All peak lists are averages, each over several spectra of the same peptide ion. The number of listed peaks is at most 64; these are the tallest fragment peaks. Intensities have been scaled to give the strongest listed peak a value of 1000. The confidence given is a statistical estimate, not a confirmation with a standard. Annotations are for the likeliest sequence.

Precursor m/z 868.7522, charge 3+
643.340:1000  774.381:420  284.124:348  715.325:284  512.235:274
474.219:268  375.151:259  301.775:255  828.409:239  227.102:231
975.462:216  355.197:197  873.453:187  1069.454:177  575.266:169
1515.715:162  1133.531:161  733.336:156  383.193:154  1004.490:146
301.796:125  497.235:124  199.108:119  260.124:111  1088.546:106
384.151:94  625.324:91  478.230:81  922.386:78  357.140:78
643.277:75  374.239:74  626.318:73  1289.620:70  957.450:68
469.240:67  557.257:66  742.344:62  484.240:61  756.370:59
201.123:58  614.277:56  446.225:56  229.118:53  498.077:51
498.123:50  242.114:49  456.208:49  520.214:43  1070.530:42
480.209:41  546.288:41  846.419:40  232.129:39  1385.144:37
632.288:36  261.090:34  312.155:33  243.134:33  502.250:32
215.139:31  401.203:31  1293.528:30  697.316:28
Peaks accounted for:
242.114: internal-TGT-H2O
260.124: internal-TGT
284.124: internal-PEG
374.239: y3
383.193: internal-PEGV
384.151: internal-PGDN
401.203: internal-GTIE
497.235: internal-PGDNI
512.235: internal-PEGVE
546.288: y5
625.324: y6-H2O
626.318: y6-NH3
643.277: internal-PEGVEM
643.340: y6
756.370: y7-H2O
774.381: y7
873.453: y8
1004.490: y9
1133.531: y10
1289.620: y12
1515.715: y14
Call: (+58.01)-TTDVTGTIELPEGVEMVMPGDNIK 90%
Formula: C110H182N26O42S2
Calculated monoisotopic mass: 2603.2346 Da
Intensity explained: 47%
Order not shown by the fragments: T1-L10, P11-E12, G13-V14, G20-D21, N22-K24

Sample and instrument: Source organism: Escherichia coli. Tandem mass spectra were obtained by HCD.